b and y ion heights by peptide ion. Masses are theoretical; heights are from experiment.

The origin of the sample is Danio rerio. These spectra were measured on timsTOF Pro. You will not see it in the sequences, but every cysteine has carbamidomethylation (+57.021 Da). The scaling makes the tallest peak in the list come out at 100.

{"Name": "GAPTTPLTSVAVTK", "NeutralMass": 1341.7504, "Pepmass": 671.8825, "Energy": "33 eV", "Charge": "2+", "mz": [248.160, 327.166, 347.229, 418.266, 428.214, 517.334, 604.366, 638.351, 705.414, 818.498, 826.430, 915.551, 1016.599, 1117.646, 1214.699], "RelativeIntensity": [18, 54, 30, 21, 42, 22, 46, 24, 47, 76, 7, 100, 34, 8, 17], "assignment": ["y2", "b4", "y3", "y4", "b5", "y5", "y6", "b7", "y7", "y8", "b9", "y9", "y10", "y11", "y12"]}

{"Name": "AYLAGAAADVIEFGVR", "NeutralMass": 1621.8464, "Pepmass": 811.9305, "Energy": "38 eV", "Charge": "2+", "mz": [235.108, 274.187, 331.209, 348.192, 419.229, 476.250, 478.277, 547.287, 607.320, 618.325, 689.362, 720.404, 804.389, 819.472, 903.457, 934.499, 1005.536, 1016.541, 1076.573, 1145.584, 1147.611, 1204.632, 1275.669, 1292.652, 1349.674, 1388.753, 1448.742], "RelativeIntensity": [29, 5, 16, 94, 13, 9, 20, 32, 17, 17, 6, 29, 4, 14, 9, 61, 100, 3, 82, 4, 16, 82, 31, 1, 1, 3, 2], "assignment": ["b2", "y2", "y3", "b3", "b4", "b5", "y4", "b6", "y5", "b7", "b8", "y6", "b9", "y7", "b10", "y8", "y9", "b11", "y10", "b12", "y11", "y12", "y13", "b13", "b14", "y14", "b15"]}

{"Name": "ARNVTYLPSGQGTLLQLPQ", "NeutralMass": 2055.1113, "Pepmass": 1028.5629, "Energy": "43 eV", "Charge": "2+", "mz": [244.129, 357.213, 441.257, 485.272, 542.305, 598.356, 705.368, 818.452, 869.509, 1187.617, 1238.674, 1571.854], "RelativeIntensity": [42, 77, 15, 100, 16, 42, 55, 58, 32, 69, 39, 16], "assignment": ["y2", "y3", "b4", "y4", "b5", "y5", "b6", "b7", "y8", "b11", "y12", "b15"]}

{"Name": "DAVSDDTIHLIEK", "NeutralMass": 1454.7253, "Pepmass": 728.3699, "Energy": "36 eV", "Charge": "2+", "mz": [276.155, 286.140, 373.172, 389.239, 488.199, 502.324, 603.226, 639.382, 704.273, 752.466, 853.514, 954.416, 968.541, 1067.500, 1170.600, 1340.706], "RelativeIntensity": [41, 53, 41, 38, 56, 100, 62, 61, 79, 24, 11, 45, 60, 69, 38, 21], "assignment": ["y2", "b3", "b4", "y3", "b5", "y4", "b6", "y5", "b7", "y6", "y7", "b9", "y8", "b10", "y10", "y12"]}

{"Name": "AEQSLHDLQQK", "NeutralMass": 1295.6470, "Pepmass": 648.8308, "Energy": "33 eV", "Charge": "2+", "mz": [275.171, 329.146, 403.230, 416.178, 516.314, 631.341, 666.321, 768.400, 781.348, 881.484, 894.432, 968.516, 1022.490, 1096.575], "RelativeIntensity": [100, 9, 36, 10, 12, 33, 43, 66, 29, 10, 9, 32, 45, 25], "assignment": ["y2", "b3", "y3", "b4", "y4", "y5", "b6", "y6", "b7", "y7", "b8", "y8", "b9", "y9"]}

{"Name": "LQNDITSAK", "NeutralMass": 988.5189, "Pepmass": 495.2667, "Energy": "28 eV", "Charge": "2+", "mz": [242.150, 305.182, 356.193, 406.230, 471.220, 519.314, 634.341, 748.384, 876.442], "RelativeIntensity": [38, 70, 58, 100, 12, 90, 49, 61, 79], "assignment": ["b2", "y3", "b3", "y4", "b4", "y5", "y6", "y7", "y8"]}

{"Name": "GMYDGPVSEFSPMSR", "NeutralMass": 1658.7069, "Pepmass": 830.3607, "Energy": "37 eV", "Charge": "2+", "mz": [262.151, 352.133, 393.191, 467.159, 490.244, 524.181, 577.276, 621.234, 720.302, 724.345, 807.334, 853.387, 936.377, 940.419, 1039.488, 1083.445, 1136.541, 1170.477, 1193.562, 1308.589], "RelativeIntensity": [24, 33, 23, 15, 100, 38, 75, 6, 55, 32, 31, 46, 24, 60, 23, 6, 20, 12, 11, 7], "assignment": ["y2", "b3", "y3", "b4", "y4", "b5", "y5", "b6", "b7", "y6", "b8", "y7", "b9", "y8", "y9", "b10", "y10", "b11", "y11", "y12"]}